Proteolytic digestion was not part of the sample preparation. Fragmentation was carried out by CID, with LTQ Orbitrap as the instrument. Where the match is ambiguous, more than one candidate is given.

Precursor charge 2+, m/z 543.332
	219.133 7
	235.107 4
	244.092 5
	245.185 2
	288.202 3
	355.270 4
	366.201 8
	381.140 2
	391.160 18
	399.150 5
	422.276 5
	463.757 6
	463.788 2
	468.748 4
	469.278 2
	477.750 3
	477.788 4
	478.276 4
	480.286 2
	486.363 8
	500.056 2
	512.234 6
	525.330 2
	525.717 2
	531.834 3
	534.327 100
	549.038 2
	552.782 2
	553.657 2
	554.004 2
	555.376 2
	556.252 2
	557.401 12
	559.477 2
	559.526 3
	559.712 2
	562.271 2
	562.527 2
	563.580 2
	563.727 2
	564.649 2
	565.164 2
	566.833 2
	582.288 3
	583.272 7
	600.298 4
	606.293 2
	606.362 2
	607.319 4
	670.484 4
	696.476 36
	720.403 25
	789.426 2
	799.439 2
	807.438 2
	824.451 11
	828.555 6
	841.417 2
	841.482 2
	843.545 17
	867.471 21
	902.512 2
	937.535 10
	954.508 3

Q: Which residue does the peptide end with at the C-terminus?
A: Leucine or isoleucine, i.e. L/I.

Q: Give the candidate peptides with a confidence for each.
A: QESALAKLLL (0.99)

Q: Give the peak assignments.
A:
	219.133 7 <none>
	235.107 4 <none>
	244.092 5 <none>
	245.185 2 <y2>
	288.202 3 <none>
	355.270 4 <internal-KLL>
	366.201 8 <none>
	381.140 2 <none>
	391.160 18 <none>
	399.150 5 <b4-17>
	422.276 5 <none>
	463.757 6 <none>
	463.788 2 <none>
	468.748 4 <none>
	469.278 2 <none>
	477.750 3 <none>
	477.788 4 <b9^2>
	478.276 4 <none>
	480.286 2 <none>
	486.363 8 <y4>
	500.056 2 <none>
	512.234 6 <b5-17>
	525.330 2 <none>
	525.717 2 <none>
	531.834 3 <none>
	534.327 100 <precursor-18^2>
	549.038 2 <none>
	552.782 2 <none>
	553.657 2 <none>
	554.004 2 <none>
	555.376 2 <none>
	556.252 2 <none>
	557.401 12 <y5>
	559.477 2 <none>
	559.526 3 <none>
	559.712 2 <none>
	562.271 2 <none>
	562.527 2 <none>
	563.580 2 <none>
	563.727 2 <none>
	564.649 2 <none>
	565.164 2 <none>
	566.833 2 <none>
	582.288 3 <b6-18>
	583.272 7 <b6-17>
	600.298 4 <b6>
	606.293 2 <none>
	606.362 2 <none>
	607.319 4 <none>
	670.484 4 <y6>
	696.476 36 <none>
	720.403 25 <none>
	789.426 2 <none>
	799.439 2 <none>
	807.438 2 <none>
	824.451 11 <b8-17>
	828.555 6 <y8>
	841.417 2 <none>
	841.482 2 <b8>
	843.545 17 <none>
	867.471 21 <none>
	902.512 2 <none>
	937.535 10 <b9-17>
	954.508 3 <none>

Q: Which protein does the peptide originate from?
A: Transmembrane protein 176A (TMEM176A, Q96HP8), residues 25 to 34.

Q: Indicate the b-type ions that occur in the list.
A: b6, b8 and b9.